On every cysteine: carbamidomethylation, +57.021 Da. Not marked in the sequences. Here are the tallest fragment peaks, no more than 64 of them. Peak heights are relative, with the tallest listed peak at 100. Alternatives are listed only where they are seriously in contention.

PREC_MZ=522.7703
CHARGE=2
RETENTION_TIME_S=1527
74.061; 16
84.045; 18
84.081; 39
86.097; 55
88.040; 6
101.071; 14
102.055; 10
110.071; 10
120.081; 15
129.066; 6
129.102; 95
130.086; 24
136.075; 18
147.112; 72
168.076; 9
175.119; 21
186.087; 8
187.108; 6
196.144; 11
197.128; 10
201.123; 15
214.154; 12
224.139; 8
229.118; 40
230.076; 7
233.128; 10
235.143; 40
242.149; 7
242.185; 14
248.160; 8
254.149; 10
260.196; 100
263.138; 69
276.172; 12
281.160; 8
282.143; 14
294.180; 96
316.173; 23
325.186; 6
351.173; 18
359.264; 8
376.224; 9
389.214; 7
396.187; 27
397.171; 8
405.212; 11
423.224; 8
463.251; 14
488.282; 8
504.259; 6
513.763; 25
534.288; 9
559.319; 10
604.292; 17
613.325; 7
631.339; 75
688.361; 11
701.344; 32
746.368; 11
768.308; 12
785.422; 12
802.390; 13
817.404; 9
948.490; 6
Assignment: QGLDPASQTK
Estimated probability: 99%
Calculated mass: 1043.5247 Da
Intensity explained: 44%
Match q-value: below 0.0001
Organism: Mus musculus
Neutral mass: 1043.526 Da
Ion assignments: 74.06: imm(T), 84.05: imm(Q-NH3), 84.08: imm(K-NH3), 86.10: imm(L/I), 88.04: imm(D), 101.07: a1, 129.10: y1-H2O, 130.09: y1-NH3, 147.11: y1, 168.08: b2-H2O, 186.09: b2, 248.16: y2, 281.16: b3-H2O, 282.14: b3-NH3, 316.17: y6²⁺, 396.19: b4-H2O, 397.17: b4-NH3, 463.25: y4, 513.76: precursor-H2O²⁺, 534.29: y5, 613.33: y6-H2O, 631.34: y6, 746.37: y7
Likely co-fragmented peptide: NDEEAVVDR [z=2] - 175.12: y1, 230.08: b2, 389.21: y3, 488.28: y4, 559.32: y5, 688.36: y6, 817.40: y7

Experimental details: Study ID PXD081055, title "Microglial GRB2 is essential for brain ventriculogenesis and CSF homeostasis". The material is from Mus musculus. Experimental condition: material: whole brain; genotype: microglia-specific Grb2 knockout (Cx3cr1-Cre Grb2 fl/fl); health: hydrocephalus. Digestion of the proteins employed trypsin. Setup: Q Exactive Plus, HCD.